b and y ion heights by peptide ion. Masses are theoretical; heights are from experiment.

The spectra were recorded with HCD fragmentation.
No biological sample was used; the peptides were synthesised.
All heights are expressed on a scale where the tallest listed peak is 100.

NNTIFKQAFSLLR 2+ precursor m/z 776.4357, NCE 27
```
175.119, 13 "y1"
229.093, 34 "b2"
288.203, 5 "y2"
330.141, 32 "b3"
401.287, 5 "y3"
443.225, 18 "b4"
481.793, 2 "y8 2+"
488.319, 13 "y4"
555.327, 7 "y9 2+"
590.293, 11 "b5"
611.869, 10 "y10 2+"
635.388, 16 "y5"
662.393, 28 "y11 2+"
706.425, 29 "y6"
718.388, 4 "b6"
719.414, 20 "y12 2+"
834.483, 66 "y7"
846.447, 12 "b7"
917.484, 6 "b8"
962.578, 44 "y8"
1064.552, 4 "b9"
1109.647, 100 "y9"
1222.731, 22 "y10"
1323.778, 11 "y11"
1377.753, 4 "b12"
```

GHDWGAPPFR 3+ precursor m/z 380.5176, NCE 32
```
175.119, 35 "y1"
195.088, 18 "b2"
210.124, 6 "y3 2+"
258.650, 24 "y4 2+"
277.111, 2 "b5 2+"
310.115, 15 "b3"
322.187, 9 "y2"
419.240, 100 "y3"
496.194, 3 "b4"
516.293, 58 "y4"
553.215, 22 "b5"
587.330, 1 "y5"
624.253, 13 "b6"
```

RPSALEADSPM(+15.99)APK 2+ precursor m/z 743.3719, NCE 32
```
147.113, 11 "y1"
244.166, 100 "y2"
254.161, 4 "b2"
315.203, 21 "y3"
420.714, 3 "b8 2+"
462.238, 4 "y4"
464.230, 5 "b9 2+"
512.757, 5 "b10 2+"
559.291, 8 "y5"
586.274, 10 "b11 2+"
646.323, 23 "y6"
654.357, 8 "b6"
832.387, 2 "y8"
840.421, 63 "b8"
927.453, 35 "b9"
1171.541, 8 "b11"
1242.578, 29 "b12"
```

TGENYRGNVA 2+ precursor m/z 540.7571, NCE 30
```
159.076, 80 "b2"
189.123, 25 "y2"
288.119, 29 "b3"
389.678, 2 "b7 2+"
397.201, 1 "y7 2+"
402.162, 8 "b4"
446.699, 52 "b8 2+"
461.723, 2 "y8 2+"
490.233, 1 "y9 2+"
496.233, 29 "b9 2+"
516.289, 22 "y5"
565.225, 2 "b5"
679.352, 36 "y6"
721.326, 9 "b6"
778.348, 6 "b7"
793.395, 82 "y7"
892.391, 100 "b8"
922.438, 39 "y8"
979.459, 35 "y9"
991.459, 7 "b9"
```

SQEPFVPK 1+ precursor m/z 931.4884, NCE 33
```
147.113, 15 "y1"
216.098, 53 "b2"
244.166, 100 "y2"
343.234, 54 "y3"
345.140, 82 "b3"
442.193, 25 "b4"
490.302, 38 "y4"
587.355, 62 "y5"
589.262, 60 "b5"
688.330, 65 "b6"
716.398, 6 "y6"
785.383, 17 "b7"
844.456, 4 "y7"
```

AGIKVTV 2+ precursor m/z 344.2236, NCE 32
```
118.086, 99 "y1"
129.066, 60 "b2"
219.134, 67 "y2"
242.150, 15 "b3"
280.194, 2 "y5 2+"
285.684, 1 "b6 2+"
318.202, 8 "y3"
370.245, 16 "b4"
446.297, 100 "y4"
469.313, 64 "b5"
559.381, 13 "y5"
570.361, 33 "b6"
616.403, 20 "y6"
```

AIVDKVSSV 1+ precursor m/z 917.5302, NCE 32
```
185.128, 43 "b2"
205.118, 1 "y2"
284.197, 20 "b3"
399.224, 29 "b4"
519.314, 16 "y5"
527.319, 28 "b5"
626.387, 100 "b6"
634.341, 16 "y6"
713.419, 25 "b7"
733.409, 7 "y7"
800.451, 9 "b8"
846.493, 1 "y8"
```

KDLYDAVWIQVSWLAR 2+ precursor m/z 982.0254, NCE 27
```
175.119, 12 "y1"
244.129, 12 "b2"
246.156, 6 "y2"
357.213, 12 "b3"
520.277, 12 "b4"
632.352, 19 "y5"
635.304, 25 "b5"
706.341, 19 "b6"
731.420, 12 "y6"
805.409, 56 "b7"
859.478, 44 "y7"
860.464, 12 "y14 2+"
972.562, 38 "y8"
991.488, 25 "b8"
1104.572, 19 "b9"
1158.642, 100 "y9"
1257.710, 31 "y10"
1328.747, 31 "y11"
1443.774, 19 "y12"
1606.838, 12 "y13"
1719.922, 6 "y14"
1834.949, 6 "y15"
```